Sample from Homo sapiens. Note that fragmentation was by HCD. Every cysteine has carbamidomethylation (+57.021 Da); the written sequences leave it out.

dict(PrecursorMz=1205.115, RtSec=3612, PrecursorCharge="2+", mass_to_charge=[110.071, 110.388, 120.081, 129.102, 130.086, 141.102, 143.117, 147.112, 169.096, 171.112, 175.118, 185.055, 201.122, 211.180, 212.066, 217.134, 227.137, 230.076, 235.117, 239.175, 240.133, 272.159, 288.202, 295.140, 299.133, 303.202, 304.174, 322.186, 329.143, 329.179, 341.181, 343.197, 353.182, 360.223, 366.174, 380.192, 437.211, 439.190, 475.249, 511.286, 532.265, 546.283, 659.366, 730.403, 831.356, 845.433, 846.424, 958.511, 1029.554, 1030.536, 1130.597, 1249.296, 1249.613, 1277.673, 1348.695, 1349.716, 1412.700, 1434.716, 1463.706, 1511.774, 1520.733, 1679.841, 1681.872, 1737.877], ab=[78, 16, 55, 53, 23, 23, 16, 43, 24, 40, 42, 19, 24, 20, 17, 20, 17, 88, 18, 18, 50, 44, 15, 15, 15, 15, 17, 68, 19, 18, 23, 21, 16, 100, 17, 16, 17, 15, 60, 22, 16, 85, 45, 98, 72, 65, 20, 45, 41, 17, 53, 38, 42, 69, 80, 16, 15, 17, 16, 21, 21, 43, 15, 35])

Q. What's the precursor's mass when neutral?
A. Taking the proton mass 1.00728 off the m/z and then multiplying by 2 gives 2408.215 Da.

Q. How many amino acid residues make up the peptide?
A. Number of residues: 26.

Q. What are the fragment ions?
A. 147.112 = y1 | 303.202 = y3 | 360.223 = y4 | 475.249 = y5 | 546.283 = y6 | 659.366 = y7 | 730.403 = y8 | 845.433 = y9 | 958.511 = y10 | 1029.554 = y11 | 1130.597 = y12 | 1277.673 = y13 | 1348.695 = y14 | 1511.774 = y15 | 171.112 = b2 | 272.159 = b3 | 329.179 = b4 | 1679.841 = b18 | 129.102 = y1-H2O | 130.086 = y1-NH3 | 343.197 = y4-NH3 | 511.286 = b6-H2O | 143.117 = a2 | 141.102 = int(PA-CO) | 169.096 = int(PA) | 201.122 = int(VT) | 230.076 = int(DGG) | 299.133 = int(GSGP) | 329.143 = int(DGGV) | 120.081 = F immonium

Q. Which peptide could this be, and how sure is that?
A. AVTGLSGSGPAYAFTALDALADGGVK [almost certain]

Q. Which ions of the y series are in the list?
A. y1, y3, y4, y5, y6, y7, y8, y9, y10, y11, y12, y13, y14 and y15.